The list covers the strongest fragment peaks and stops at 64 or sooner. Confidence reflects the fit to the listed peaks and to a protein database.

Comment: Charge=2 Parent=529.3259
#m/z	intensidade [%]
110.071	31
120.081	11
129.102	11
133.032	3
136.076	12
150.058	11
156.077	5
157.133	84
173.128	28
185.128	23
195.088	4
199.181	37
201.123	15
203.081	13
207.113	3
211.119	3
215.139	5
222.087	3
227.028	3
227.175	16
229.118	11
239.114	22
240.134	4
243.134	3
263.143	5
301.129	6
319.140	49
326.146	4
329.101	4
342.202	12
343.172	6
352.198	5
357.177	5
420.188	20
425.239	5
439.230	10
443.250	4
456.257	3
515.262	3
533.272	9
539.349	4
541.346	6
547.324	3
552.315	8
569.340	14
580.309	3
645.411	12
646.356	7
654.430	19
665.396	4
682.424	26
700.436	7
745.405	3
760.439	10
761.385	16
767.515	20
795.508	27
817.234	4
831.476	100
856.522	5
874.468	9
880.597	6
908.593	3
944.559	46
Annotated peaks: {"150.058": "y1", "199.181": "a2", "227.175": "b2", "263.143": "y2", "343.172": "int ADR", "456.257": "int LADR", "541.346": "a5", "552.315": "b5-NH3", "569.340": "b5", "645.411": "y5", "654.430": "a6", "665.396": "b6-NH3", "682.424": "b6", "760.439": "y6", "767.515": "a7", "795.508": "b7", "831.476": "y7", "880.597": "a8", "908.593": "b8", "944.559": "y8"}
Putative peptide: ILADRILLM
Estimated confidence: 99%
Runners-up: none
PTMs: none; Molecular formula: C48H88N12O12S; Bonds covered: 8 of 8

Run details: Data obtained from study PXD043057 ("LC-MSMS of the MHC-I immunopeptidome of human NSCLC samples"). The sample was prepared from Homo sapiens. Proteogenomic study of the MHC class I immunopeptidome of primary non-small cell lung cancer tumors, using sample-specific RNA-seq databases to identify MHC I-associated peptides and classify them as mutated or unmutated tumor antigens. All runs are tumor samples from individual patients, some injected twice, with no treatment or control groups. These peptides were analyzed without prior protease digestion. The instrument was orbitrap.